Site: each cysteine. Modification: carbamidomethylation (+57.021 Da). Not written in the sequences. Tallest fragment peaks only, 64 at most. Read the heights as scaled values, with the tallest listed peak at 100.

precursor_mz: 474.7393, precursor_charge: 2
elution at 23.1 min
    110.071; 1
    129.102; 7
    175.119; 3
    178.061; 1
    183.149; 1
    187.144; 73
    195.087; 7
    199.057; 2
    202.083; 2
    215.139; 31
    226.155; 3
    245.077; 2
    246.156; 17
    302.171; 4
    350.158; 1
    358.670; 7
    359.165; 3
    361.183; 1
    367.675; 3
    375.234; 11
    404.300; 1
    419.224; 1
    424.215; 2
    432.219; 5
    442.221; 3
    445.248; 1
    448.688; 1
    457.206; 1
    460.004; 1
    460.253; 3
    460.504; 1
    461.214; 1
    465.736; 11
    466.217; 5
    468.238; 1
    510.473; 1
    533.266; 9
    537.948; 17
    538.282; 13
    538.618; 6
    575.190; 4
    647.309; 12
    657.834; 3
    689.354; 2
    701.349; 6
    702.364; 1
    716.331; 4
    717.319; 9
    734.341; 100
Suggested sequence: TLSNTADAR
Probability correct: 99%
Mods: none | Theoretical neutral mass: 947.4672 Da | Error: -3.3 ppm | Bond coverage: 8 of 8 | Taxon: Homo sapiens
Ion assignments:
  175.119 y1
  246.156 y2
  361.183 y3
  432.219 y4
  533.266 y5
  647.309 y6
  734.341 y7
  367.675 y7^2+
  424.215 y8^2+
  215.139 b2
  302.171 b3
  716.331 y7-18
  717.319 y7-17
  358.670 y7-18^2+
  359.165 y7-17^2+
  187.144 a2
  465.736 parent-18^2+
  202.083 SN internal

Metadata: Taxonomy: Homo sapiens. Note that fragmentation was by HCD.